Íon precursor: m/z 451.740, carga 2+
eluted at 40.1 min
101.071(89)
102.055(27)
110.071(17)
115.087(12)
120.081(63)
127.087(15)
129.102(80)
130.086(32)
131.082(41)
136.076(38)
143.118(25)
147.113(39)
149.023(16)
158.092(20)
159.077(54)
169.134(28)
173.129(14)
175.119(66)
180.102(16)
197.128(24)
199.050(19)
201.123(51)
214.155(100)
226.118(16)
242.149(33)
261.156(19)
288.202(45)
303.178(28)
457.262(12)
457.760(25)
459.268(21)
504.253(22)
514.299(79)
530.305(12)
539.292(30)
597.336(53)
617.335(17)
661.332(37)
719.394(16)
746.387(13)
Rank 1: [Carbamidomethyl]-ALM[Oxidation]PELR (prob. 65%)
Measured neutral mass: 901.465 Da
Fragment ions:
101.071 → a(1)
102.055 → Imm-E
158.092 → y(1)-NH3
175.119 → y(1)
214.155 → a(2)
242.149 → b(2)
288.202 → y(2)
514.299 → y(4)
597.336 → y(5)-CH4SO
661.332 → y(5)

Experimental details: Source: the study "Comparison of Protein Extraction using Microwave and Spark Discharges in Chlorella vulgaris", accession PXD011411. Organism of origin: Chlorella vulgaris. Conditions of this sample: material: whole cells; treatment: spark discharge; extract: pellet; time: directly processed. Proteolytic enzyme: trypsin. Fragmentation was carried out by HCD, with Q Exactive as the instrument.